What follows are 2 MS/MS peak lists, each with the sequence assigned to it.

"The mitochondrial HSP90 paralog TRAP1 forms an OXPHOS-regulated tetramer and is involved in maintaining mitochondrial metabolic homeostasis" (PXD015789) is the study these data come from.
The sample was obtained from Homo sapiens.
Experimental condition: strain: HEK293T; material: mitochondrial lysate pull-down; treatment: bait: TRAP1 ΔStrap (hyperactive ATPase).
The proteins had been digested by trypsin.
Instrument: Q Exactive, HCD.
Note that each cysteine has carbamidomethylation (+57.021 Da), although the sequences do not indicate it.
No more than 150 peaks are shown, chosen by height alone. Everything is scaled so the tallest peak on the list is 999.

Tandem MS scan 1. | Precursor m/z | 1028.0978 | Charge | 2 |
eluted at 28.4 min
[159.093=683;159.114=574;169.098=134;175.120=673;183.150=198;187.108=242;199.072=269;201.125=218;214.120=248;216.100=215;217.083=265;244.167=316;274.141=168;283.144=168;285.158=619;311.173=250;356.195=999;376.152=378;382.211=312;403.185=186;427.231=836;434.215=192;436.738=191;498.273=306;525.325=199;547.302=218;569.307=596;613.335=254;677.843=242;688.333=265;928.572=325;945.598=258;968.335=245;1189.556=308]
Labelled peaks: 175.120 -> y1, 525.325 -> y4, 945.598 -> y8, 214.120 -> b3, 285.158 -> b4, 356.195 -> b5, 427.231 -> b6, 498.273 -> b7, 569.307 -> b8, 928.572 -> y8-NH3, 216.100 -> internal ASG
Match: AAAAAAAAAASGAAIPPLIPPRR (high)
Modifications: none; Calculated mass: 2054.1749 Da; Matched intensity: 46%; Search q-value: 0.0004; Source protein: Insulin receptor substrate 4 (IRS4, O14654); Residues: 124-146; Protein's organism: Homo sapiens; Order taken from the database: A9-I15, P16-I19, P20-R22

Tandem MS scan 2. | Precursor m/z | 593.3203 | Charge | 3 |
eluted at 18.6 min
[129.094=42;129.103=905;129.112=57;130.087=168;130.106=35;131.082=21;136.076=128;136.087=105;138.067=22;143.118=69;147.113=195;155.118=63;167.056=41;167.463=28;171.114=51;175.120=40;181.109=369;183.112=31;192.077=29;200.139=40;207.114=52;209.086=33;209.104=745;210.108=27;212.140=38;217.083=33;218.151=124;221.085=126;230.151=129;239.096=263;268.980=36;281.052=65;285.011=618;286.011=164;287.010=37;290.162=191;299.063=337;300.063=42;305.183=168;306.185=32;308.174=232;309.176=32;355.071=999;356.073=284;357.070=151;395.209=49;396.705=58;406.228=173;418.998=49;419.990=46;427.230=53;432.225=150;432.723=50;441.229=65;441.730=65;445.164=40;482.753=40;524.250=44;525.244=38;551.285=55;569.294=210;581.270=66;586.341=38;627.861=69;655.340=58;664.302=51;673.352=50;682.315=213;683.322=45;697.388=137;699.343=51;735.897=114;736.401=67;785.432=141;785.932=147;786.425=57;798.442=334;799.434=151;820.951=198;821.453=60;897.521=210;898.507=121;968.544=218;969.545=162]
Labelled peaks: 147.113 -> y1, 218.151 -> y2, 305.183 -> y3, 406.228 -> y4, 569.294 -> y5, 697.388 -> y6, 798.442 -> y7, 968.544 -> y9, 627.861 -> y12²⁺, 735.897 -> y14²⁺, 785.432 -> y15²⁺, 820.951 -> y16²⁺, 209.104 -> b2, 308.174 -> b3, 395.209 -> b4, 524.250 -> b5, 581.270 -> b6, 682.315 -> b7, 441.229 -> b9²⁺, 129.103 -> y1-H2O, 130.087 -> y1-NH3, 200.139 -> y2-H2O, 551.285 -> y5-H2O, 290.162 -> b3-H2O, 664.302 -> b7-H2O, 396.705 -> b8-H2O²⁺, 432.225 -> b9-H2O²⁺, 181.109 -> a2, 143.118 -> internal AV-CO, 171.114 -> internal AV, 212.140 -> internal TK-H2O, 217.083 -> internal SE, 230.151 -> internal TK, 136.076 -> Y immonium, 130.106 -> y1-H2O iso1, 210.108 -> b2 iso1, 306.185 -> y3 iso1, 309.176 -> b3 iso1, 432.723 -> b9-H2O²⁺ iso1, 441.730 -> b9²⁺ iso1, 683.322 -> b7 iso1, 736.401 -> y14²⁺ iso1, 785.932 -> y15²⁺ iso1, 821.453 -> y16²⁺ iso1, 969.545 -> y9 iso1
Match: HAVSEGTKAVTKYTSAK (very high)
Modifications: none; Calculated mass: 1776.9370 Da; Matched intensity: 59%; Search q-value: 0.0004; Order taken from the database: none